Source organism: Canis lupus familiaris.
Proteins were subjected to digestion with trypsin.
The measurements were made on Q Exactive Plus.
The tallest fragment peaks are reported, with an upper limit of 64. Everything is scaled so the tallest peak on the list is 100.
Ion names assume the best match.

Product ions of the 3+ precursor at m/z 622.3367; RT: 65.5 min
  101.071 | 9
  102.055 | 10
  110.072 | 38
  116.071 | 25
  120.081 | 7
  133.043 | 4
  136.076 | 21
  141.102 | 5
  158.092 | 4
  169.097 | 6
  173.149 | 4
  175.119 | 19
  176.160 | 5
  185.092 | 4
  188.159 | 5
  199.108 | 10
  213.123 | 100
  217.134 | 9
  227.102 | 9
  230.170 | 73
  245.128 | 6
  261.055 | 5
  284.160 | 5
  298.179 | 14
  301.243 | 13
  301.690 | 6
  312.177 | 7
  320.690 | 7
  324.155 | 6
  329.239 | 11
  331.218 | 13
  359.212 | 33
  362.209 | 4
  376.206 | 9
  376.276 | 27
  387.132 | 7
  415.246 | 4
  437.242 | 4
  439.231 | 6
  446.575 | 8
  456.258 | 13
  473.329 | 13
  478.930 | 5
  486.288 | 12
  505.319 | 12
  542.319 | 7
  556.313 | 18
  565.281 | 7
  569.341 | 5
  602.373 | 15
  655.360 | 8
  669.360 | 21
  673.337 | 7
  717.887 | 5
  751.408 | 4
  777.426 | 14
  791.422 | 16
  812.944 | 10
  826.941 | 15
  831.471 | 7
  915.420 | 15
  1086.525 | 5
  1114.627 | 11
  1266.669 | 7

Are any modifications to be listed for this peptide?
Yes. Modification(s): a TMT 6/10/11-plex tag on the N-terminus.

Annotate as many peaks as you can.
116.071 y1 +P; 213.123 y2 +P; 284.160 y3 +A; 359.212 b1 +(+229.16)-E; 556.313 b8^2+; 669.360 b10^2+ +PE; 717.887 b11^2+ +P; 791.422 b12^2+ +F; 826.941 b13^2+ +A; 331.218 a1; 324.155 internal PEP; 102.055 E immonium; 110.072 H immonium; 120.081 F immonium; 230.170 tag ion

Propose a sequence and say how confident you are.
(+229.16)-EPPPRPAHPEPFAPP
Confidence in the match: 99%

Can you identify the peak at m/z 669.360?
You are looking at b10^2+ at m/z 669.360, which corresponds to the first 10 residues (EPPPRPAHPE), charge 2+.